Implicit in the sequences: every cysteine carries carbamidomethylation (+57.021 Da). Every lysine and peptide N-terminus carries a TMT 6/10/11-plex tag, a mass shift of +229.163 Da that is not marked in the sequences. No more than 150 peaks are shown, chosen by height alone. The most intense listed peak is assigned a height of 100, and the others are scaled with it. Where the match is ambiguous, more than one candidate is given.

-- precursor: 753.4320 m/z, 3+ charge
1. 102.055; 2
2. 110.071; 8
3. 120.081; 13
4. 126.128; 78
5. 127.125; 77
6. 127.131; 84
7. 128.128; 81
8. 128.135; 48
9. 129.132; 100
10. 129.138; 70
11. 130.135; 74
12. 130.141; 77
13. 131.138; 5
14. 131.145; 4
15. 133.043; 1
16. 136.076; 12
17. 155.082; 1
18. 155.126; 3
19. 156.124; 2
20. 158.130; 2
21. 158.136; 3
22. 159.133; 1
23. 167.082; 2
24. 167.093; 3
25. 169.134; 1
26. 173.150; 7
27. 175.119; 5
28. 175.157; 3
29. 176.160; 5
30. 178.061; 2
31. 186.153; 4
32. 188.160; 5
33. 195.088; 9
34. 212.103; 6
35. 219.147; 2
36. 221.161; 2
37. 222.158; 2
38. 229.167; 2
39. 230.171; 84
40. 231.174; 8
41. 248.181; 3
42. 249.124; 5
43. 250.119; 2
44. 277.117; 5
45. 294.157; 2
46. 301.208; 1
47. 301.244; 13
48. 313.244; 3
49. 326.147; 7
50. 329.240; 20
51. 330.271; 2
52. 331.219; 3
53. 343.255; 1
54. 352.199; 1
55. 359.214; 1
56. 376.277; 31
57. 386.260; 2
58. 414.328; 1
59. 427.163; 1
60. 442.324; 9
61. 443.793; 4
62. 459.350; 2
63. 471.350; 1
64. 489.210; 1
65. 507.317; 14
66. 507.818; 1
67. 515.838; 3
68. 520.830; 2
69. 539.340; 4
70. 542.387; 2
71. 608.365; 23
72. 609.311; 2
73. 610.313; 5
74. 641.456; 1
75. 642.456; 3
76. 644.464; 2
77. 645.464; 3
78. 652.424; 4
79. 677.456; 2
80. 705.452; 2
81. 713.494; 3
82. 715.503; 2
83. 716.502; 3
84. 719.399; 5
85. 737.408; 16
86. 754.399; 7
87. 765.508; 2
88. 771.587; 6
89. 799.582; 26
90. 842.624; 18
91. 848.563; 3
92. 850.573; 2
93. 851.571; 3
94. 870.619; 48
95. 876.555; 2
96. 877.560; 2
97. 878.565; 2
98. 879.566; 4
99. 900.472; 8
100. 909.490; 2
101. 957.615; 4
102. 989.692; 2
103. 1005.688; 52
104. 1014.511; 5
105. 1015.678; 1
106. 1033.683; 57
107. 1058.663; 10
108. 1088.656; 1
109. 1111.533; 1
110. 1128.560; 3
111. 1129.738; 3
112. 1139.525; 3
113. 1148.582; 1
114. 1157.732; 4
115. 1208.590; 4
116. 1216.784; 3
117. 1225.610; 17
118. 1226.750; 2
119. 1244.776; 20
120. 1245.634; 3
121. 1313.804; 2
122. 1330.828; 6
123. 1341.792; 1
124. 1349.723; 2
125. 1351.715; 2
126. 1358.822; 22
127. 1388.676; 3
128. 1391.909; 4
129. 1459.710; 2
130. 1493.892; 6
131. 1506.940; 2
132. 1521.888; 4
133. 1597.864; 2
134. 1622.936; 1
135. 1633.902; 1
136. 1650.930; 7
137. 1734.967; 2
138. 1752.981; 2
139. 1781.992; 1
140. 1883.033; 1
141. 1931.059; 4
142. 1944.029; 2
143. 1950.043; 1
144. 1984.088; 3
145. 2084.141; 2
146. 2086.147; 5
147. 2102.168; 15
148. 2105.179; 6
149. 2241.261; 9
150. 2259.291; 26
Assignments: 376.277 is y1 +K | 507.317 is y2 +M | 608.365 is y3 +T | 737.408 is y4 +E | 900.472 is y5 +Y | 1014.511 is y6 +N | 1128.560 is y7 +N | 1225.610 is y8 +P | 1388.676 is y9 +Y | 1459.710 is y10 +A | 329.240 is b1 +V | 442.324 is b2 +L | 799.582 is b3 +K | 870.619 is b4 +A | 1033.683 is b5 +Y | 1244.776 is b7 +PN | 1358.822 is b8 +N | 1521.888 is b9 +Y | 1650.930 is b10 +E | 1883.033 is b12 +TM | 719.399 is y4-18 | 1111.533 is y7-17 | 1208.590 is y8-17 | 1015.678 is b5-18 | 1341.792 is b8-17 | 1633.902 is b10-17 | 301.244 is a1 | 414.328 is a2 | 771.587 is a3 | 842.624 is a4 | 1005.688 is a5 | 1216.784 is a7 | 1330.828 is a8 | 1493.892 is a9 | 1622.936 is a10 | 212.103 is internal PN | 326.147 is internal PNN | 471.350 is internal LK | 489.210 is internal YPNN | 542.387 is internal LKA | 705.452 is internal LKAY | 102.055 is imm(E) | 136.076 is imm(Y) | 230.171 is whole tag | 126.128 is tag reporter | 127.125 is tag reporter | 127.131 is tag reporter | 128.128 is tag reporter | 128.135 is tag reporter | 129.132 is tag reporter | 129.138 is tag reporter | 130.135 is tag reporter | 130.141 is tag reporter | 131.138 is tag reporter | 131.145 is tag reporter | 231.174 is whole tag M+1
Interpretation: VLKAYPNNYETMK - confident
Modifications: only the fixed ones
Chemical formula: C95[13C]12H171N20[15N]3O27S
Theoretical neutral mass: 2257.2749 Da
Intensity explained: 80%
Cleavages seen: 12 of 12
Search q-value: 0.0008
Protein's organism: Homo sapiens
Observed mass: 2257.274 Da

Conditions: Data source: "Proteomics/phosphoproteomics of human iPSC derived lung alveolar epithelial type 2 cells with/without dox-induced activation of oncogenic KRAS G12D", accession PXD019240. The specimen is from Homo sapiens. Recorded for this sample: strain: iPSC line with NKX2-1 GFP and SFTPC tdTomato reporters; material: iPSC-derived alveolar epithelial type 2 cells; genotype: doxycycline-inducible KRAS G12D in AAVS1; extract: whole proteome; tmt mix: doxycycline vs vehicle. enzyme=trypsin. Instrument = Q Exactive HF-X. Multiply charged fragments may be listed at their singly charged m/z, since the data were charge-deconvoluted.